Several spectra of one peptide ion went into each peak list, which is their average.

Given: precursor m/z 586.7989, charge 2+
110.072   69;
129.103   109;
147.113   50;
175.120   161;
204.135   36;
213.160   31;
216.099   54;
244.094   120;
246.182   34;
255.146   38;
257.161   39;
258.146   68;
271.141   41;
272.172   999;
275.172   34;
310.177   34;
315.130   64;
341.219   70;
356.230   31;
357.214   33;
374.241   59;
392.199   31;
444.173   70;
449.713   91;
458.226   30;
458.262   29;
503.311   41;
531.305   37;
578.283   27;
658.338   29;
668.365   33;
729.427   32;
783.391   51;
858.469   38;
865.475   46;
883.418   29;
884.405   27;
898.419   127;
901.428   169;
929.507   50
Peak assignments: y1 = 175.12 | a2 = 216.10 | b2 = 244.09 | y2-17 = 255.15 | y2 = 272.17 | b3 = 315.13 | b4 = 444.17 | int. LTKD = 458.26 | precursor-17(2+) = 578.28 | y6 = 729.43 | y7 = 858.47 | b8-18 = 883.42 | b8-17 = 884.41 | b8 = 901.43 | y8 = 929.51
Likeliest peptide: NEAELTKDPR
Est. probability: 0.99
Runners-up: none close
Mods: none
Molecular formula: C48H81N15O19
Share of listed intensity explained: 60%

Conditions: The sample is from Escherichia coli. Precursors were fragmented using HCD.